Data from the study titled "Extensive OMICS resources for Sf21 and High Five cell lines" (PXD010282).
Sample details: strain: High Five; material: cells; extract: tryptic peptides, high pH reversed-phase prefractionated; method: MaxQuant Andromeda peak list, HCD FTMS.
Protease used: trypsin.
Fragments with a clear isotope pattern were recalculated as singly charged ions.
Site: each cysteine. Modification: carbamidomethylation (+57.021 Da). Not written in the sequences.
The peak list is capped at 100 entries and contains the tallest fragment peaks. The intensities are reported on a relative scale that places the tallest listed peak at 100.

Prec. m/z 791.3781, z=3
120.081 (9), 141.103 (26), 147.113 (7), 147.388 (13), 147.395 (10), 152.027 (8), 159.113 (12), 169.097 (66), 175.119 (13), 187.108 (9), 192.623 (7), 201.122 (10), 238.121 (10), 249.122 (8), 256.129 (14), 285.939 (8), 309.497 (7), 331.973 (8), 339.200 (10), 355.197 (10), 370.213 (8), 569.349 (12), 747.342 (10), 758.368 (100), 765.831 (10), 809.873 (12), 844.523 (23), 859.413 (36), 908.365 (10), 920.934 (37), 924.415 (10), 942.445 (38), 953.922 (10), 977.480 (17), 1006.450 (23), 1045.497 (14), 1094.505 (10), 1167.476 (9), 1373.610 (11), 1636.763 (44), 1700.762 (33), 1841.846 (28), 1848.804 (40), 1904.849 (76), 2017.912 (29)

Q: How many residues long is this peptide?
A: Its length is 23 residues.

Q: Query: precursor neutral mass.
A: That works out to 2371.112 Da: (m/z − 1.00728) × 3.

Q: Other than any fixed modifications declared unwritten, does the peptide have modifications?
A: Yes. To report: oxidation on M16.

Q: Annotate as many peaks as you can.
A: 175.119 = y1 +R, 758.368 = y6, 859.413 = y7 +T, 1006.450 = y8 +M(ox), 765.831 = y14^2, 1700.762 = y16 +GL, 924.415 = y17^2 +F, 1904.849 = y18 +G, 2017.912 = y19 +L, 187.108 = b2 +VS, 355.197 = b4 +PA, 920.934 = b19^2, 1636.763 = y16-CH4SO, 169.097 = b2-H2O, 159.113 = a2, 201.122 = int. LS, 238.121 = int. SPA-H2O, 256.129 = int. SPA, 339.200 = int. PALG, 120.081 = Imm-F

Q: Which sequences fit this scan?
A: VSPALGFGLSAGDGHM(ox)TPEEVER (99%)

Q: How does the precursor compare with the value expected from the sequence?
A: The deviation from the calculated m/z of 791.3778 is +0.4 ppm.

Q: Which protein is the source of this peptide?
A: INO80 complex subunit E (LOC113498582, A0A7E5W2E3, Trichoplusia ni), residues 181 to 203.

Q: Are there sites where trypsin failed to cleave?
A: No missed cleavages.